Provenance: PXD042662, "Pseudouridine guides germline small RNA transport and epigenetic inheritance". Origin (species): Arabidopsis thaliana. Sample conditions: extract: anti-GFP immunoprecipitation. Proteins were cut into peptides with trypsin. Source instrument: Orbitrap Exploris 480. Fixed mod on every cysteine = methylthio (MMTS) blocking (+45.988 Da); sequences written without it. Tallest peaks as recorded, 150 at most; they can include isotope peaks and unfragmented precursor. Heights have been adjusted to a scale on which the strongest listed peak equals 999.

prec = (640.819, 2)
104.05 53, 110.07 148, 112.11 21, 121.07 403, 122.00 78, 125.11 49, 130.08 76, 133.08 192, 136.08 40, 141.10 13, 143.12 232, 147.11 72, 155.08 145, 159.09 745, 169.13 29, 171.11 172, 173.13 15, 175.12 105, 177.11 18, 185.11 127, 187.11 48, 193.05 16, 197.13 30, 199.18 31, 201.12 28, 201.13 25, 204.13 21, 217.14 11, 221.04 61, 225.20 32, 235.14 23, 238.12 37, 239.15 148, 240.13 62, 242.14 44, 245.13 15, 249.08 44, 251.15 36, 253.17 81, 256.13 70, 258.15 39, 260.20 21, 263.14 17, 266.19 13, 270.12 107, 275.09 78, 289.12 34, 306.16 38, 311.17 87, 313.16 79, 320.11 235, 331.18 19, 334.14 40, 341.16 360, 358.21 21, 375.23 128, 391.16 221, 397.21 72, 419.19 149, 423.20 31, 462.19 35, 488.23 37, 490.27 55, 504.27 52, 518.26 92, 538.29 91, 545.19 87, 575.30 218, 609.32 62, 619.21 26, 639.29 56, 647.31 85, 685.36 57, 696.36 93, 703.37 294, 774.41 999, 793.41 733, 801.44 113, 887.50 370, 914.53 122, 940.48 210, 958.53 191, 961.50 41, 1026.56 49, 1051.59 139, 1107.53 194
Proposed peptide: [Delta:H(2)C(2)]-AGWFPSAYVEK [0.85]
PTMs: an acetaldehyde adduct on the N-terminus
Calculated monoisotopic mass: 1279.6237 Da
Bonds covered: 7 of 10
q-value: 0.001
Order taken from the database: A1-G2, Y8-E10
Ion assignments:
147.11: y(1)
538.29: y(4)
609.32: y(5)
696.36: y(6)
793.41: y(7)
397.21: y(7)²⁺
940.48: y(8)
155.08: b(2)
341.16: b(3)
488.23: b(4)
258.15: y(2)-H2O
313.16: a(3)
238.12: PSA-H2O internal
256.13: PSA internal
419.19: PSAY internal
518.26: PSAYV internal
647.31: PSAYVE internal
136.08: imm. Y
159.09: imm. W